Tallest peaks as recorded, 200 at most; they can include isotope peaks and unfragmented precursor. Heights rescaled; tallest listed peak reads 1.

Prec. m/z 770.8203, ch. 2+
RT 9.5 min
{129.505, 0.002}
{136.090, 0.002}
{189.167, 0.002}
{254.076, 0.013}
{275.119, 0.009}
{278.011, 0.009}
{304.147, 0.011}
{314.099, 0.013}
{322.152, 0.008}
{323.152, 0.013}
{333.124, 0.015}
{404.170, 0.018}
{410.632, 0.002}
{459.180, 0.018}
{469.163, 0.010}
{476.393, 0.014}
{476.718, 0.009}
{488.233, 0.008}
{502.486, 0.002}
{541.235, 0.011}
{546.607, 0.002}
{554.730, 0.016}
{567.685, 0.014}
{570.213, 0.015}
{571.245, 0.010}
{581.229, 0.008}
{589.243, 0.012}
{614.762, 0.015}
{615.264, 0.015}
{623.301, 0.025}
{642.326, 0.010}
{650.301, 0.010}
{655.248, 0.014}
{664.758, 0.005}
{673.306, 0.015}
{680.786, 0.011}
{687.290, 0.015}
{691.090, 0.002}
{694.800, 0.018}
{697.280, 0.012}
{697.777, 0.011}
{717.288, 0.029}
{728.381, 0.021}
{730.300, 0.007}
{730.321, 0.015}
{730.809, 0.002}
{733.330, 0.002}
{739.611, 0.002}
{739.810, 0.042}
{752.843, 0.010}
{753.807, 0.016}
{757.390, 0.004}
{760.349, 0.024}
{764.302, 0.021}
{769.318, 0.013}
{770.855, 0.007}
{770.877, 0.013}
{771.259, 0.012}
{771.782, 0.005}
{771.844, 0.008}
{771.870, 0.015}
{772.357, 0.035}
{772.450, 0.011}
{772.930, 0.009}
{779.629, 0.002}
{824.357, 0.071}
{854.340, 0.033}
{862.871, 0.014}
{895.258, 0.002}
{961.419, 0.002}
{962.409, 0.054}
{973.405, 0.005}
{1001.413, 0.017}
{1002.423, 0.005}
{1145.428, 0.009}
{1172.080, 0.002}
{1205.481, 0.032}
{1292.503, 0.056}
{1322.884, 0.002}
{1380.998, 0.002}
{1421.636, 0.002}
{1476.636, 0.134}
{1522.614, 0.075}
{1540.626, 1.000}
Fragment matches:
| m/z | ion |
|---|---|
| 1540.626 | p |
| 824.357 | y6 |
| 1292.503 | y10 |
| 854.340 | b7 |
| 1205.481 | y9 |
| 717.288 | b6 |
| 760.349 | y6-CH4SO |
| 404.170 | y6-NH3 2+ |
| 1001.413 | b8 |
| 687.290 | y5 |
| 697.280 | y11 2+ |
| 697.777 | y11 2+ isotope |
| 1002.423 | b8 isotope |
| 961.419 | y7 |
Candidates:
1) FTSDEHHFSM[Oxidation]MR (weak, 50%)
2) FTSDEHHFSMM[Oxidation]R (weak, 40%)
The fragments leave the site open.
Source protein: CDP-diacylglycerol--serine O-phosphatidyltransferase (CHO1, P08456) | Residues: 67-78 | Observed mass: 1539.626 Da

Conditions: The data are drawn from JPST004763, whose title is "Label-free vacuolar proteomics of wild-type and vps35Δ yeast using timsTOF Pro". Source organism: Saccharomyces cerevisiae. Sample conditions: strain: BY4741; material: isolated vacuoles; genotype: vps35 deletion; time: stationary phase. Digest: trypsin. Data acquired on timsTOF Pro.